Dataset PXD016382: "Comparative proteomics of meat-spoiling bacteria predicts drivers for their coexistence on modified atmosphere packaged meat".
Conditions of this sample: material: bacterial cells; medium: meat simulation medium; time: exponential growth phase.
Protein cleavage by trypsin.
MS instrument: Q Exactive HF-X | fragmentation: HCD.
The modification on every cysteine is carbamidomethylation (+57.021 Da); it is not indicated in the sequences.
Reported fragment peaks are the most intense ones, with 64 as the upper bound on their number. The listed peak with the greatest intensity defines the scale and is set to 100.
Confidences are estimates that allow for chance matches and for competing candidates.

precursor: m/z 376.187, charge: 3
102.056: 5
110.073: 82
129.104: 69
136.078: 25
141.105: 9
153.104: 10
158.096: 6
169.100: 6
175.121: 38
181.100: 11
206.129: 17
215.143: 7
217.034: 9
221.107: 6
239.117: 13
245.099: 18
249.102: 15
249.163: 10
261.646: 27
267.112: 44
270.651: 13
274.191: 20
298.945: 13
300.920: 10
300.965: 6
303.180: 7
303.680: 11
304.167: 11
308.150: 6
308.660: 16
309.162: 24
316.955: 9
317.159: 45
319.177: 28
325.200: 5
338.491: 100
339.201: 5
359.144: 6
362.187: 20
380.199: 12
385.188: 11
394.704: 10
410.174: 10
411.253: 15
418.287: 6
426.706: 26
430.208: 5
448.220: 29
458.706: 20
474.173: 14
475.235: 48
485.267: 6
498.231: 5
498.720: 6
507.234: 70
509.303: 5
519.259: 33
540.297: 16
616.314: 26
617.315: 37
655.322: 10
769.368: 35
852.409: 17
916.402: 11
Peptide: IPM[Oxidation]NDEHVR
Certainty: very high
Runners-up: none in contention
Modifications: oxidation on M3
Monoisotopic mass: 1125.5237 Da
Share of listed intensity explained: 49%
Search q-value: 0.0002
Precursor neutral mass: 1125.539 Da
Order not fixed by the main ion series: none
Matched peaks: immonium E 102.056; immonium H 110.073; y1-NH3 158.096; y1 175.121; y3^2+ 206.129; y4-H2O^2+ 261.646; y4^2+ 270.651; y2 274.191; y8^3+ 338.491; PM[Oxidation]N internal 359.144; y6^2+ 385.188; y3 411.253; y7-CH4SO^2+ 426.706; y7^2+ 458.706; PM[Oxidation]ND internal 474.173; y8-CH4SO^2+ 475.235; y8-H2O^2+ 498.231; y8-NH3^2+ 498.720; y8^2+ 507.234; y4 540.297; y5 655.322; y6 769.368; y7-CH4SO 852.409; y7 916.402